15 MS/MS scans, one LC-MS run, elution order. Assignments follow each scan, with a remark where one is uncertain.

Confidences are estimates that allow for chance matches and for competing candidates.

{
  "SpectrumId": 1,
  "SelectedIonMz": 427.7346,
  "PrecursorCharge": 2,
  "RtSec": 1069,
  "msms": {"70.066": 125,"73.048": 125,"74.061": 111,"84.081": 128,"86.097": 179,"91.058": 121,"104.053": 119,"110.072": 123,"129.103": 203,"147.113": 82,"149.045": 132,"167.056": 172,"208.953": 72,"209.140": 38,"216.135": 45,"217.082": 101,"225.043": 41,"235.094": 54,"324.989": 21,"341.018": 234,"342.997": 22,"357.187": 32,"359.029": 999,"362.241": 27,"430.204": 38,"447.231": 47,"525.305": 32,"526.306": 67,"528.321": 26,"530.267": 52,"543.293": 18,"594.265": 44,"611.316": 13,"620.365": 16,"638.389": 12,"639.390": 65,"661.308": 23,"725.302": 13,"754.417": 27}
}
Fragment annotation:
  147.113 y1
  362.241 y3
  525.305 y4
  638.389 y5
  217.082 b2
  129.103 y1-H2O
  74.061 a1
  84.081 immonium K-NH3
  86.097 immonium L/I
Top hit: TDIYSKK, 0.90

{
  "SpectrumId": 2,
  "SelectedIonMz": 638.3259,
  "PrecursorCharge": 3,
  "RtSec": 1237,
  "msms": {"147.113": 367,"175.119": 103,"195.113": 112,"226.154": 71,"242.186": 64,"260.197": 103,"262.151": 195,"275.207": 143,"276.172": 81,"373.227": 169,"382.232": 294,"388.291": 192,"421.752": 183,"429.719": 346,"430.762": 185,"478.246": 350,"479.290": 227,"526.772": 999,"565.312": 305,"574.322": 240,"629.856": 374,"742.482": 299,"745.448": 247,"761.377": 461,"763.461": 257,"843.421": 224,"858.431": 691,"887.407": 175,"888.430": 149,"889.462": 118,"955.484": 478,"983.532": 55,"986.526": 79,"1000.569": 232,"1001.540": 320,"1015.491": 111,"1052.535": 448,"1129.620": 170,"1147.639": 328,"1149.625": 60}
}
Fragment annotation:
  147.113 y1
  761.377 b8
  858.431 b9
  955.484 b10
  1052.535 b11
  226.154 y2-H2O
Top hit: IASMSASLPPPTGKCNNPK, 0.90

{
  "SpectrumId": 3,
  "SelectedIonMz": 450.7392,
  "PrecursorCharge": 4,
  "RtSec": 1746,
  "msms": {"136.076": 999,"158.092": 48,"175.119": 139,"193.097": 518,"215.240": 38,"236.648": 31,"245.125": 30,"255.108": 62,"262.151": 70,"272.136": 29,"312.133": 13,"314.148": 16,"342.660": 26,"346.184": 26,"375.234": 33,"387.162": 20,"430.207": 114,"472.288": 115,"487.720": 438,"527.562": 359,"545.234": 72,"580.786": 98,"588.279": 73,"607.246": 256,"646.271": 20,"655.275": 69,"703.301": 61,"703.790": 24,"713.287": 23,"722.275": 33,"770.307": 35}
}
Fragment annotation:
  175.119 y1
  375.234 y3
  472.288 y4
  236.648 y4++
  580.786 b11++
  158.092 y1-NH3
Top hit: SDDRRSTLTGAPAPTVR, 0.90

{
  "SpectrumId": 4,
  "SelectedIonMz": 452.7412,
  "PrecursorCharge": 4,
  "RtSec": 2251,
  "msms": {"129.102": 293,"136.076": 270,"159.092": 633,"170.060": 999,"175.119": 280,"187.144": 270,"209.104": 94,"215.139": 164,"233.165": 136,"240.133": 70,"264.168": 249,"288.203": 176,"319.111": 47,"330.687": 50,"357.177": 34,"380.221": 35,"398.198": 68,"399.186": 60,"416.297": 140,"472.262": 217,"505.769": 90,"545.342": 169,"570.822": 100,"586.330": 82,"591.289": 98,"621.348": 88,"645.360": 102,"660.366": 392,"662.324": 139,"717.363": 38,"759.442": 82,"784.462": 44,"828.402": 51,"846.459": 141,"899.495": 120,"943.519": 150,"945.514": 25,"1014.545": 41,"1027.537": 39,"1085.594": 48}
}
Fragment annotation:
  175.119 y1
  288.203 y2
  416.297 y3
  545.342 y4
  660.366 y5
  330.687 y5++
  759.442 y6
  380.221 y6++
  846.459 y7
  943.519 y8
  472.262 y8++
  1085.594 y10
  264.168 y4-H2O++
  209.104 int HA
  240.133 int AAP
  399.186 int PSVD
  159.092 immonium W
Top hit: WQATVHAAPSVDEKIR, 0.99

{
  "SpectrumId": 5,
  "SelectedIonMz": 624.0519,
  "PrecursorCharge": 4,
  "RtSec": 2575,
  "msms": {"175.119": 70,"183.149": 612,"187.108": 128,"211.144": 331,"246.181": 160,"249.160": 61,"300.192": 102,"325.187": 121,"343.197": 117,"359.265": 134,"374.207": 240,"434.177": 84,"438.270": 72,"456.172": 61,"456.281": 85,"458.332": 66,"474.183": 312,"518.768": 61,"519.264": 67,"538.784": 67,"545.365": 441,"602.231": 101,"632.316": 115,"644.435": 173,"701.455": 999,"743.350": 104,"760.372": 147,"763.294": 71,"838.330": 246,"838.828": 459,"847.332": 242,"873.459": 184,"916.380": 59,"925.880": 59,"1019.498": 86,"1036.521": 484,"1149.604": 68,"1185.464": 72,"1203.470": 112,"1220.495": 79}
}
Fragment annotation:
  246.181 y2
  359.265 y3
  458.332 y4
  545.365 y5
  644.435 y6
  701.455 y7
  1220.495 b11
  847.332 b16++
  434.177 b4-NH3
  763.294 b7-NH3
  1203.470 b11-NH3
  602.231 b11-NH3++
  838.330 b16-H2O++
  838.828 b16-NH3++
  916.380 b18-H2O++
  187.108 int VS
  300.192 int SVI
  343.197 int VGVS
  474.183 int PSSSD
Top hit: QNAHVDDDSHTPSSSDVGVSVIVK, 0.90

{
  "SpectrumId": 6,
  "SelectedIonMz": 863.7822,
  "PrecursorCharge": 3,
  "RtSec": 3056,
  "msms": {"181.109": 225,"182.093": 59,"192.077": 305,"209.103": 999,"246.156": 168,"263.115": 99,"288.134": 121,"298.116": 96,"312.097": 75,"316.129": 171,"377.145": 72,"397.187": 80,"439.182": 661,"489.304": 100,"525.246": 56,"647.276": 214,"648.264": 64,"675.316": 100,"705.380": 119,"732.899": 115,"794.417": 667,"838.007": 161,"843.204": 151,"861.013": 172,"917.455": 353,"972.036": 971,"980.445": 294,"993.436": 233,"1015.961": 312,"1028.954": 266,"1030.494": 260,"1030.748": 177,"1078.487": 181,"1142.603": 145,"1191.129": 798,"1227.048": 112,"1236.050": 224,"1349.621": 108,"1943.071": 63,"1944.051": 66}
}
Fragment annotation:
  489.304 y4
  705.380 y6
  917.455 y8
  1943.071 y17
  972.036 y17++
  1142.603 y20++
  1191.129 y21++
  794.417 y21+++
  209.103 b2
  647.276 b6
  181.109 a2
  439.182 int PPED
Top hit: AHPPEDPRLSFPSIKPDTDQTLK, 0.90

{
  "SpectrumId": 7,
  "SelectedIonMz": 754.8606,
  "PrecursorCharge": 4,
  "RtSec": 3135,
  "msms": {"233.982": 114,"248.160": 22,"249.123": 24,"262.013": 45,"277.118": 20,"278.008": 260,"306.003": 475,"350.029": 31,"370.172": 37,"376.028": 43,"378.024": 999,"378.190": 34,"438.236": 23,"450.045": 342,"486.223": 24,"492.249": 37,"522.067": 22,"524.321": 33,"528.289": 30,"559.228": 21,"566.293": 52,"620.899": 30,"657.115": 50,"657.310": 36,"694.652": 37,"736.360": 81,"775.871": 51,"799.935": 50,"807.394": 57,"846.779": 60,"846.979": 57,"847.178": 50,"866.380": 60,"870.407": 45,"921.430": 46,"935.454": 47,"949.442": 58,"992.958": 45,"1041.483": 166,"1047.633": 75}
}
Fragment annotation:
  949.442 y17++
  992.958 y18++
  1041.483 y19++
  694.652 y19+++
  370.172 b4
  736.360 b8
  807.394 b9
  935.454 b10
Top hit: GPSQPPTAAQPSGPVNMEETRPEGGYFSK, 0.60

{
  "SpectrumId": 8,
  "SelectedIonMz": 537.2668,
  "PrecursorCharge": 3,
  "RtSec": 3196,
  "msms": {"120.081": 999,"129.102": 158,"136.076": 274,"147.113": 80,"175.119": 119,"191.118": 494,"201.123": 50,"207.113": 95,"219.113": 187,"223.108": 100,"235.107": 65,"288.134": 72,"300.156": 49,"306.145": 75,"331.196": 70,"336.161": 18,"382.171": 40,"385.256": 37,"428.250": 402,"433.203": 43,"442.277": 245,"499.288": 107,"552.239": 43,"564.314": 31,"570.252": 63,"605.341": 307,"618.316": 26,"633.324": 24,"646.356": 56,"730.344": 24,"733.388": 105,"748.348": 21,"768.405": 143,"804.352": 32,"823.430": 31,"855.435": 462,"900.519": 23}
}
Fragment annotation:
  147.113 y1
  331.196 y3
  428.250 y4
  499.288 y5
  646.356 y6
  733.388 y7
  129.102 y1-H2O
  288.134 int SFA-H2O
  306.145 int SFA
  120.081 immonium F
Top hit: AAPGSGTSTFSFAPPSK, 0.90

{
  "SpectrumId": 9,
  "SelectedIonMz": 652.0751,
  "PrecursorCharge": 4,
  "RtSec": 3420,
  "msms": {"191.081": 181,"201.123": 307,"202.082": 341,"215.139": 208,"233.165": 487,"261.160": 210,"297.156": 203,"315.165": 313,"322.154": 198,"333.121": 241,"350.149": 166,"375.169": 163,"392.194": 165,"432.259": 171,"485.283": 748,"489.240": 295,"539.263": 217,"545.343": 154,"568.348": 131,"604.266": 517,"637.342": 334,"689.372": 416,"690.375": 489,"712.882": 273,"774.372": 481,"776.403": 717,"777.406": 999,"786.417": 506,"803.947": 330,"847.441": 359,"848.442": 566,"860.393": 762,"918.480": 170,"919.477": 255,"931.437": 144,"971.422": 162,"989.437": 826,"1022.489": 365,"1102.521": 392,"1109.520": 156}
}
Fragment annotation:
  489.240 y4
  604.266 y5
  774.372 y7
  712.882 y13++
  786.417 y14++
  261.160 b2
  777.406 y14-H2O++
  233.165 a2
Top hit: FLGSEGSGNGQFLRPQGVAVDQEGR, 0.90
Likely interfering peptide: NSLESYAFNMK/2 at m/z 652.30, with b2 202.082, b3 315.165, y3 392.194, y4 539.263, y7 860.393, y8 989.437, y9 1102.521

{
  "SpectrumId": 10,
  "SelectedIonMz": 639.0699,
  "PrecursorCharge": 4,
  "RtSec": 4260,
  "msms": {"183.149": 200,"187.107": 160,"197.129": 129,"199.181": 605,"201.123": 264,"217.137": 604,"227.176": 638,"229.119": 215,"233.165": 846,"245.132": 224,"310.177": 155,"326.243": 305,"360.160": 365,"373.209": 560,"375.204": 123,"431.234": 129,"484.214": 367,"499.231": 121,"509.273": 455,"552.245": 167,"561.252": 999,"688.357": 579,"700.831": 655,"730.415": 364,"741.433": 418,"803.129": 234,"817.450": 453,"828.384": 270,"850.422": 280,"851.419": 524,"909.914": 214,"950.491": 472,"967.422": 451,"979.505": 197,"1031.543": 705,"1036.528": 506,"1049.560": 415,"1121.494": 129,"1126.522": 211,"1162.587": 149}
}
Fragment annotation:
  509.273 y4
  979.505 y8
  1036.528 y9
  967.422 b8
  484.214 b8++
  1121.494 b10
  561.252 b10++
  909.914 b17++
  552.245 b10-H2O++
  700.831 b13-H2O++
Top hit: RAETHENEPGPLSVGDELLSQFK, 0.90

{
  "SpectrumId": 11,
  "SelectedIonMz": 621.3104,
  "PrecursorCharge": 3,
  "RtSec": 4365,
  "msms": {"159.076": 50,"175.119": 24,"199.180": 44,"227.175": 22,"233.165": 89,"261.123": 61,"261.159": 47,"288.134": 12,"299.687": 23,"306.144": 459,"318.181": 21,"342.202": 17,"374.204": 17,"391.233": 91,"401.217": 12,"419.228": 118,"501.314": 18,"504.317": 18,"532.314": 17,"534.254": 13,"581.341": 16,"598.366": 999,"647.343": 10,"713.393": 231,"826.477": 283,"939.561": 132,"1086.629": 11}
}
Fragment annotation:
  261.159 y3
  227.175 b2
  199.180 a2
Top hit: LIMLVDDFYYGRDGGK, 0.60

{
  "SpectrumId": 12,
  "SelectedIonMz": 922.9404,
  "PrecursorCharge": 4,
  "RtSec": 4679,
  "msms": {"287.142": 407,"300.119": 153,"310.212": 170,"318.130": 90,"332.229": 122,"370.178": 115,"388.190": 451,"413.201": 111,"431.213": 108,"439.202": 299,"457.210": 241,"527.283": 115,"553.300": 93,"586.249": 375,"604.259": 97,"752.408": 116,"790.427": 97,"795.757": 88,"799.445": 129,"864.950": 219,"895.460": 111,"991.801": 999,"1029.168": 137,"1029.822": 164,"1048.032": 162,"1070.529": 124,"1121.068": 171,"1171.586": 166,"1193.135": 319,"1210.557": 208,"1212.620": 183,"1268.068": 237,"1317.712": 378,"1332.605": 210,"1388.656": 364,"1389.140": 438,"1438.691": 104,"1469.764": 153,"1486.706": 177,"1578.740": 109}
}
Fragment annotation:
  332.229 y3
  790.427 y7
  1578.740 y15
  1210.557 y23++
  1268.068 y24++
  1388.656 y26++
  1486.706 y28++
  1029.168 y29+++
  287.142 b2
  388.190 b3
  604.259 b5
  370.178 b3-H2O
  457.210 b4-H2O
  586.249 b5-H2O
  895.460 b8-H2O
  300.119 int TSE-H2O
  310.212 int LPV
  318.130 int TSE
  431.213 int ITSE
  553.300 int PVLQD
Top hit: [Acetyl]-MITSELPVLQDSTNETTAHSDAGSELEETEVKGK, 0.90

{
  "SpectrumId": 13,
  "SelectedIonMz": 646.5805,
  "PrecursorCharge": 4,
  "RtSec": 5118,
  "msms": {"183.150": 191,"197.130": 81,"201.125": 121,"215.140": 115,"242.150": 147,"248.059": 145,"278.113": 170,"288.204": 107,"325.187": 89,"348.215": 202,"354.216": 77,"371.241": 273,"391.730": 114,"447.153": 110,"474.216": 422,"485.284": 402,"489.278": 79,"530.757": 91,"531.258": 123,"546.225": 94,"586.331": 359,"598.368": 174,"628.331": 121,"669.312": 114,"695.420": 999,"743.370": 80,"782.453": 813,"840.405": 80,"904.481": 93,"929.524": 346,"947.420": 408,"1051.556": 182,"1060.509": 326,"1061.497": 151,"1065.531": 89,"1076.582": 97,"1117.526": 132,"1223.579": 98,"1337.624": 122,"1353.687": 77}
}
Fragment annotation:
  371.241 y3
  485.284 y4
  598.368 y5
  695.420 y6
  348.215 y6++
  782.453 y7
  391.730 y7++
  929.524 y8
  1076.582 y9
  1353.687 y11
  1117.526 b10
  354.216 y3-NH3
  197.130 int PV
  278.113 int YN
  325.187 int PLN
Top hit: GLPYRATENDIYNFFSPLNPVR, 0.90

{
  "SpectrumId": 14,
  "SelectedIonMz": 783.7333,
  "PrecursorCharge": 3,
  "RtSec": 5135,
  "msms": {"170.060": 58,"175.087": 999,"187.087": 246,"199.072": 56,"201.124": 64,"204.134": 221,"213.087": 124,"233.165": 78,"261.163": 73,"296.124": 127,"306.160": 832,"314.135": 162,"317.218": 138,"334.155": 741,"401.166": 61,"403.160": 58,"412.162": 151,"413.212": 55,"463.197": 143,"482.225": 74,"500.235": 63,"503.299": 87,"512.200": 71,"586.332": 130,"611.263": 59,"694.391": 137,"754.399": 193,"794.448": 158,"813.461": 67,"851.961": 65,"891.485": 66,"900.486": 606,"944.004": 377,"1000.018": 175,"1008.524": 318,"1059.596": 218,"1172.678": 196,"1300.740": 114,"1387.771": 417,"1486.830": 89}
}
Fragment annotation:
  204.134 y2
  317.218 y3
  503.299 y4
  1059.596 y9
  1172.678 y10
  1300.740 y11
  1387.771 y12
  694.391 y12++
  1486.830 y13
  794.448 y14++
  851.961 y15++
  900.486 y16++
  944.004 y17++
  1008.524 y18++
  334.155 b2
  463.197 b3
  891.485 y16-H2O++
  1000.018 y18-NH3++
  306.160 a2
  201.124 int TV
  213.087 int PD
  296.124 int ESP-H2O
  314.135 int ESP
  401.166 int SPDT
  403.160 int WES
  500.235 int PDTVS
Top hit: FWESPDTVSQLDSVRVWLGK, 0.99

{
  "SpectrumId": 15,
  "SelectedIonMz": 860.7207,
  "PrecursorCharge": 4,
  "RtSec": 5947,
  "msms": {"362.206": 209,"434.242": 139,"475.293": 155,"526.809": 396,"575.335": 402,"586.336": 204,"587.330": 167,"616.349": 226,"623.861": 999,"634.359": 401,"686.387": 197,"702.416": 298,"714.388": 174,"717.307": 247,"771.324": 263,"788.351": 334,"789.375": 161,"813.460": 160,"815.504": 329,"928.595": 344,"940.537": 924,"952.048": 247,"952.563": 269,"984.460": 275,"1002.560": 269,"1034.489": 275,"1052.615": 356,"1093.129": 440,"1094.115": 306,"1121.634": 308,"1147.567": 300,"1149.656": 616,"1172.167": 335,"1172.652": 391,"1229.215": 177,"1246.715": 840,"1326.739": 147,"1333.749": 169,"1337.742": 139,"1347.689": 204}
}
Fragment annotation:
  362.206 y3
  475.293 y4
  702.416 y6
  815.504 y7
  928.595 y8
  952.048 y17++
  1093.129 y20++
  1121.634 y21++
  1172.167 y22++
  1326.739 y25++
  717.307 b7
  788.351 b8
  984.460 b10
  771.324 b8-NH3
Top hit: SQSNSNVAPVITGPGQPLNHSELAILLNLLQSK, 0.90

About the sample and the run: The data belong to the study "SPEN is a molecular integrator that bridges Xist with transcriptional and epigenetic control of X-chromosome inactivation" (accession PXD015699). organism=Mus musculus. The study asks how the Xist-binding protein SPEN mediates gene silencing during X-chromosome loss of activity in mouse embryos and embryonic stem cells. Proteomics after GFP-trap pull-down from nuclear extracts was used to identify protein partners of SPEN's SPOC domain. Sample conditions: material: nuclear extract; extract: GFP-trap immunoprecipitate. Proteins were subjected to digestion with trypsin. Recorded with HCD fragmentation (instrument: Q Exactive HF-X).